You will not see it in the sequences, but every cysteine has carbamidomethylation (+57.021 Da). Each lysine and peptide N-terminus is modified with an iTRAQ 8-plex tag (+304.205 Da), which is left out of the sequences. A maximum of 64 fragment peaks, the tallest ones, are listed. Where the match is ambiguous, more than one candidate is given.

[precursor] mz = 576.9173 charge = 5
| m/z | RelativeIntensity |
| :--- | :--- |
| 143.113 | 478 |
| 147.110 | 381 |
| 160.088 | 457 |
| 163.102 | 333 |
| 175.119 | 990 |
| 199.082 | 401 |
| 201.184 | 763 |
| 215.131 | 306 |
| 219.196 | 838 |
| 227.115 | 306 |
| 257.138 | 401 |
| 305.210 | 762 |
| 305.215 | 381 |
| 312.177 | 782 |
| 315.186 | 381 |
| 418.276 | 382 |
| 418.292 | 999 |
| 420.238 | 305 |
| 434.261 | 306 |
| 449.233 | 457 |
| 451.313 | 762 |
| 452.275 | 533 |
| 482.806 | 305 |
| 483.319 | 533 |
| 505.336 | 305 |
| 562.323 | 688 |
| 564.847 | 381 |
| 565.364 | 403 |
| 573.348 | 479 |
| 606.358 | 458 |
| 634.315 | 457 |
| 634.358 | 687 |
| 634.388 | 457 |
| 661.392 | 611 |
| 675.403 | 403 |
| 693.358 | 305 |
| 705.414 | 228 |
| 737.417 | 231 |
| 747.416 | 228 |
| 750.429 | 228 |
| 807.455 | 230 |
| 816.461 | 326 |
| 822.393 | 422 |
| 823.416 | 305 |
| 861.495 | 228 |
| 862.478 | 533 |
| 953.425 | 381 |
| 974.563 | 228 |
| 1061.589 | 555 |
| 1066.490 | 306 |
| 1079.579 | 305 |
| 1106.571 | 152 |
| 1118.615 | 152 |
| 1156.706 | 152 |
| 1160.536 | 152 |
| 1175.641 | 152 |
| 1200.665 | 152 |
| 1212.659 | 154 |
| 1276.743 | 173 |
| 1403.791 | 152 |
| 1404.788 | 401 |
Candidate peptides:
1. LSELSNSQQSVQTLSLWLIHHR | confident, 99%
Modified residues: only the fixed ones
Monoisotopic mass: 2879.5560 Da
Bond coverage: 11 of 21
Labelled peaks: y1+ (175.12) | y2+ (312.18) | y3+ (449.23) | y4+ (562.32) | y5+ (675.40) | y6+ (861.50) | y7+ (974.56) | y8+ (1061.59) | y11+ (1403.79) | b1+ (418.29) | b2+ (505.34) | b5-H2O+ (816.46) | intact tag (305.21)

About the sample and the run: The biological material was derived from Felis catus. Sample conditions: time: 7 days post-infection. The digest was prepared with trypsin. Data were collected on TripleTOF 5600.